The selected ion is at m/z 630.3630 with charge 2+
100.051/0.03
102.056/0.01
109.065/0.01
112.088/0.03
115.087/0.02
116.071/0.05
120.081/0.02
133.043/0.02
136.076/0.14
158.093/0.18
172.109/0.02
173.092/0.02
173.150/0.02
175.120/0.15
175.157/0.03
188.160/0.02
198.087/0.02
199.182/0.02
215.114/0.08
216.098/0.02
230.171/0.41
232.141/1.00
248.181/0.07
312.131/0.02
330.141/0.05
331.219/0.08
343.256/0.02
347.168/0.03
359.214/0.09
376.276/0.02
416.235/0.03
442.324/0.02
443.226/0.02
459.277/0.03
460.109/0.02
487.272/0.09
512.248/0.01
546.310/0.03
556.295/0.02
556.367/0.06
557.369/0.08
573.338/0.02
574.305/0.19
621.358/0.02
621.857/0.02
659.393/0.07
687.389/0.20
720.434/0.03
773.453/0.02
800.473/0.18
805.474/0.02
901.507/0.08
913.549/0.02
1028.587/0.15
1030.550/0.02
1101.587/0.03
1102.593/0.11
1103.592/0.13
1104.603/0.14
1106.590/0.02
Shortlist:
* [+229.1629]-EGASILLDGR, near certain
Modifications: a TMT 6/10/11-plex tag on the N-terminus
Elemental formula: C51[13C]4H95N14[15N]O18
Precursor mass error: +2.4 ppm
Bond coverage: 9 of 9
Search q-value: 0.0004
From protein: Methylmalonate-semialdehyde/malonate-semialdehyde dehydrogenase [acylating], mitochondrial (Aldh6a1, Q9EQ20)
Location: 377-386
Taxon: Mus musculus
Measured neutral mass: 1258.711 Da
Order not fixed by the main ion series: none
Assigned peaks: {"y1 +R": 175.120, "y2 +G": 232.141, "y3 +D": 347.168, "y5 +LL": 573.338, "y7 +SI": 773.453, "y9 +GA": 901.507, "b1 +[+229.1629]-E": 359.214, "b2 +G": 416.235, "b3 +A": 487.272, "b4 +S": 574.305, "b5 +I": 687.389, "b6 +L": 800.473, "b7 +L": 913.549, "b8 +D": 1028.587, "y1-NH3": 158.093, "y2-NH3": 215.114, "y3-NH3": 330.141, "y4-NH3": 443.226, "b4-H2O": 556.295, "a1": 331.219, "a3": 459.277, "a4": 546.310, "a5": 659.393, "precursor-H2O²⁺": 621.358, "internal-GAS-H2O": 198.087, "internal-GAS": 216.098, "E immonium": 102.056, "R-NH3 immonium": 112.088, "tag ion": 230.171, "precursor-H2O²⁺ M+1": 621.857}

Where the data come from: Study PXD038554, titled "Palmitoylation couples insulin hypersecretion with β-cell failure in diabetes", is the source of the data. Species: Mus musculus. Conditions of this sample: material: pancreatic islets; extract: acyl-RAC palmitoylated protein enrichment. Digest: trypsin. Spectra from Q Exactive HF.